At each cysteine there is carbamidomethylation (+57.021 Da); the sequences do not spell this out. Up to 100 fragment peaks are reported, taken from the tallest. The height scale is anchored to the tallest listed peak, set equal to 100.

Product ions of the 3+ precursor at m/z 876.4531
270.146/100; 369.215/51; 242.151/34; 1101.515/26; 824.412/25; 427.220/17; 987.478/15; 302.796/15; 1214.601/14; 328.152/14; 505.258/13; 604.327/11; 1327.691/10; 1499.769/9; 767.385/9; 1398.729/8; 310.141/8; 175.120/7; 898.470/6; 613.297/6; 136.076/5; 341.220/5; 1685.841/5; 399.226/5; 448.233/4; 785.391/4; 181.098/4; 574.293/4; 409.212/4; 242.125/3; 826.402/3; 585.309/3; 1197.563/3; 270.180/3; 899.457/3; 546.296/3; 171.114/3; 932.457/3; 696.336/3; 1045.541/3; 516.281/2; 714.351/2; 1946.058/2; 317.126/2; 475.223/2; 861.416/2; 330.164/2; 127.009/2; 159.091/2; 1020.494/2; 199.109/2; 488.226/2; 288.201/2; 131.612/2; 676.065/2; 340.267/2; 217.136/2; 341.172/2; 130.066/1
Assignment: AGLILPTELWTAM(+15.99)LNYGYVGCIR (confidence 99%)
Theoretical neutral mass: 2626.3288 Da | Error: +3.3 ppm | Explained intensity: 38%
Identified fragments: y1 (175.120), y2 (288.201), y3 (448.233), y4 (505.258), y5 (604.327), y6 (767.385), y7 (824.412), y8 (987.478), y9 (1101.515), y10 (1214.601), b3 (242.151), y4-NH3 (488.226), internal-PTE-H2O (310.141), internal-PTE (328.152), imm Y (136.076), imm W (159.091)

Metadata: Organisms in this study: Mus musculus and Rattus norvegicus. The sample was digested using trypsin. Acquired with HCD fragmentation.